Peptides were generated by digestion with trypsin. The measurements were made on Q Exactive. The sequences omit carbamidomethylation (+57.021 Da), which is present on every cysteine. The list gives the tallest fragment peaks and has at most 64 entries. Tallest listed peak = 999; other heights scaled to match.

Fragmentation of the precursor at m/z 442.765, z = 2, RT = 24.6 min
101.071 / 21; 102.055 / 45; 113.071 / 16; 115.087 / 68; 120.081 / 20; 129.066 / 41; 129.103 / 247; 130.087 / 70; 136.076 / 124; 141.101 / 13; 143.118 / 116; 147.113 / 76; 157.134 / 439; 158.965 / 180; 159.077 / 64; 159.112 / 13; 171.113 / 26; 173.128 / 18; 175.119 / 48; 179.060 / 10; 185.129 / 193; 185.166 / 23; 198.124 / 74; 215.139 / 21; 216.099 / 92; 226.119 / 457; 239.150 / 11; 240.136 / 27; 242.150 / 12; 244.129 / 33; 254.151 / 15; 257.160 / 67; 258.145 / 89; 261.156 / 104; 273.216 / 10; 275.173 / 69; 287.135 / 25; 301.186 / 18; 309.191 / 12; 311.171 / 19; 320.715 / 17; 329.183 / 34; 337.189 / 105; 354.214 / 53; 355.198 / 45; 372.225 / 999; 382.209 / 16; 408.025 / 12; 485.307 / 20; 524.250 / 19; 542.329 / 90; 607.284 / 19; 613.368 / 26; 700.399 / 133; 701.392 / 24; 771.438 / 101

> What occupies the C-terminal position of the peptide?
K (lysine).

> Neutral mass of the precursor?
That works out to 883.515 Da: (m/z − 1.00728) × 2.

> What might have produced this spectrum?
1. IASAGLPQK (99%)

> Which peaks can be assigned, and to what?
101.071	imm. Q
129.066	internal AG
129.103	y1-H2O
130.087	y1-NH3
143.118	internal GL-CO
147.113	y1
157.134	a2
159.077	internal AS
171.113	internal GL
185.129	b2
198.124	internal PQ-CO
216.099	internal SAG
226.119	internal PQ
242.150	internal AGL
254.151	b3-H2O
257.160	y2-H2O
258.145	y2-NH3
275.173	y2
287.135	internal ASAG
329.183	internal SAGL
354.214	y3-H2O
355.198	y3-NH3
372.225	y3
382.209	b5-H2O
485.307	y4
542.329	y5
613.368	y6
700.399	y7
771.438	y8